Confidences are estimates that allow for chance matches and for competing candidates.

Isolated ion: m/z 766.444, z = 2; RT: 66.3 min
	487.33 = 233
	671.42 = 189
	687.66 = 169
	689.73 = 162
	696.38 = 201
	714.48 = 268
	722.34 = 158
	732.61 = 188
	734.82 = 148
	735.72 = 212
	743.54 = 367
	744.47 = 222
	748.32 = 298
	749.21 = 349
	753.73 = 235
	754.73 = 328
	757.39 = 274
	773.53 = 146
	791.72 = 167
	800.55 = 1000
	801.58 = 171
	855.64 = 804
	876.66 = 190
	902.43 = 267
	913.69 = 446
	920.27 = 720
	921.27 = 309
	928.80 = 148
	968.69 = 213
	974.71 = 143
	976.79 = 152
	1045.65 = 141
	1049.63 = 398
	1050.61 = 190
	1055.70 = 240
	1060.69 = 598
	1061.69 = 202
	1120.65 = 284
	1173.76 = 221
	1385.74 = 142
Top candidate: TASVLFLGNAAGGLLK, probability 0.99
PTMs: none
Elemental formula: C70H118N18O20
Monoisotopic mass: 1530.8770 Da
Cleavages seen: 8 of 15
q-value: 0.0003
Measured neutral mass: 1530.873 Da
Residues the ladder does not order: T1-V4, N9-A10, G12-L15
Fragment matches:
	487.33 = 233 y5
	671.42 = 189 unknown
	687.66 = 169 unknown
	689.73 = 162 unknown
	696.38 = 201 unknown
	714.48 = 268 b7-H2O
	722.34 = 158 unknown
	732.61 = 188 b7
	734.82 = 148 unknown
	735.72 = 212 unknown
	743.54 = 367 y8
	744.47 = 222 y8 iso1
	748.32 = 298 unknown
	749.21 = 349 unknown
	753.73 = 235 unknown
	754.73 = 328 unknown
	757.39 = 274 parent-H2O 2+
	773.53 = 146 unknown
	791.72 = 167 unknown
	800.55 = 1000 y9
	801.58 = 171 y9 iso1
	855.64 = 804 unknown
	876.66 = 190 unknown
	902.43 = 267 unknown
	913.69 = 446 y10
	920.27 = 720 unknown
	921.27 = 309 unknown
	928.80 = 148 unknown
	968.69 = 213 unknown
	974.71 = 143 b10
	976.79 = 152 unknown
	1045.65 = 141 b11
	1049.63 = 398 unknown
	1050.61 = 190 unknown
	1055.70 = 240 unknown
	1060.69 = 598 y11
	1061.69 = 202 y11 iso1
	1120.65 = 284 unknown
	1173.76 = 221 y12
	1385.74 = 142 b15

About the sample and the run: Recorded for this sample: run type: fraction series; organism: Methanosaeta and Candidatus Velamenicoccus archaeovorus (enrichment culture); material: cells; medium: methanogenic medium with limonene as carbon source; fraction: gel slice 02. Protease: trypsin. Acquisition: CID on LTQ Orbitrap Velos. The fragment scans are low resolution (about ±0.5 m/z).